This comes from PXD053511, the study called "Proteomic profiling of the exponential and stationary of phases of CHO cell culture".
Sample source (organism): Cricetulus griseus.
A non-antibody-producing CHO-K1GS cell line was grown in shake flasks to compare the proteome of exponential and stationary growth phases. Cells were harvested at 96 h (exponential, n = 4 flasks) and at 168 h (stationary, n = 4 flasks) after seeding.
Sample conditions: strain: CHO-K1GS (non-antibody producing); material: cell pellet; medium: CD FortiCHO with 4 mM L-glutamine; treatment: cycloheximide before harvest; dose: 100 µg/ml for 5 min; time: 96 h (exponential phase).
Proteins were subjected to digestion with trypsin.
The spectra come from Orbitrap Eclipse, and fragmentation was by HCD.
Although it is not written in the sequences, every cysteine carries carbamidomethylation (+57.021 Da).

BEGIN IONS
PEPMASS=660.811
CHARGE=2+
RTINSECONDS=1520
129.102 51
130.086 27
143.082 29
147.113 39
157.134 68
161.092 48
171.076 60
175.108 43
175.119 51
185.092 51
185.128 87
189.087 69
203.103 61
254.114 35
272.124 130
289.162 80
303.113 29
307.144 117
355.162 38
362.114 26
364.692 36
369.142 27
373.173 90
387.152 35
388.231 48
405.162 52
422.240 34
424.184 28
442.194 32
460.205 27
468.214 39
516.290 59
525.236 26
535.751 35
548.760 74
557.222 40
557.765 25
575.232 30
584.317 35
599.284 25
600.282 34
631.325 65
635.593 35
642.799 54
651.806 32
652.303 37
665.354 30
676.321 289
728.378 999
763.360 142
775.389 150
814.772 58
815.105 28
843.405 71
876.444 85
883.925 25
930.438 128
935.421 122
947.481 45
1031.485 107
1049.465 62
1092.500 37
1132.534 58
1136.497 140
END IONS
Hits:
1. LASNCVCQVNR (99%)
Formula: C51H89N19O18S2
Matched intensity: 28%
Bonds covered: 9 of 10
Measured neutral mass: 1319.607 Da
Order not shown by the fragments: L1-A2
Interpreted peaks: 175.119 (y1), 289.162 (y2), 388.231 (y3), 516.290 (y4), 676.321 (y5), 775.389 (y6), 935.421 (y7), 468.214 (y7²⁺), 1049.465 (y8), 525.236 (y8²⁺), 1136.497 (y9), 185.128 (b2), 157.134 (a2), 651.806 (p-H2O²⁺), 652.303 (p-NH3²⁺), 362.114 (int(SNC))
Likely interfering peptide: STTTSDPPNICK, 2+, precursor 660.81. Ions: 147.113 (y1), 189.087 (b2), 307.144 (y2), 631.325 (y5), 728.378 (y6), 843.405 (y7), 930.438 (y8), 1031.485 (y9), 1132.534 (y10)